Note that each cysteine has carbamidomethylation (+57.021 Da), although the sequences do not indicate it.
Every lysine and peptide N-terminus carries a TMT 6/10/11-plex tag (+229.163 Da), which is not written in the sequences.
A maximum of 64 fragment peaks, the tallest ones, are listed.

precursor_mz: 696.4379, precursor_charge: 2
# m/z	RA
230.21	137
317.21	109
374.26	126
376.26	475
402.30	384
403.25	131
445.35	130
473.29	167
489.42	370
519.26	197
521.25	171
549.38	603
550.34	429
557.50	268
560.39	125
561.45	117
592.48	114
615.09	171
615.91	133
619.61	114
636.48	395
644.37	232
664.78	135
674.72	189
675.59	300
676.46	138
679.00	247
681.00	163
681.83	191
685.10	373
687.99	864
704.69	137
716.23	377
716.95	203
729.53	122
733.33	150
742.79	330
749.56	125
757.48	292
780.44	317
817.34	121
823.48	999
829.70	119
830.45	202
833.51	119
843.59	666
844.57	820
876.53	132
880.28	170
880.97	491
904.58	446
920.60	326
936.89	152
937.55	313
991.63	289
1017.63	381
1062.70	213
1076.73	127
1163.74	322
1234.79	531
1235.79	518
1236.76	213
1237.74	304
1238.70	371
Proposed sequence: TAFPSVALK
Posterior probability: 99%
Elemental formula: C60[13C]8H112N12[15N]2O16; Monoisotopic mass: 1390.8590 Da; Mass error: +1.6 ppm; Matched intensity: 17%; Bond coverage: 6 of 8; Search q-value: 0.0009; From protein: Zinc finger protein 518B (ZNF518B, Q9C0D4); Position in protein: 474-482; Taxon: Homo sapiens; Precursor neutral mass: 1390.861 Da; Order not fixed by the main ion series: T1-A2, P4-S5
Peak labels: 374.26 a2; 376.26 y1; 402.30 b2; 403.25 b2 isotope; 489.42 y2; 549.38 b3; 560.39 y3; 729.53 y5-NH3; 733.33 b5; 843.59 y6

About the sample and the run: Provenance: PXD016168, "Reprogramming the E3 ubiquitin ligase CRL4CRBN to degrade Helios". Organism: Homo sapiens. Experimental condition: run type: fraction series; strain: Jurkat; material: cells; health: T-cell acute lymphoblastic leukemia cell line; time: 4 hours; tmt channels: vehicle (DMSO) x3, ALV1 1 µM, ALV2 1 µM; fraction: 7. Digestion protease: trypsin. Measured on Orbitrap Fusion Lumos (CID). MS2 resolution: low (0.5 m/z tolerance).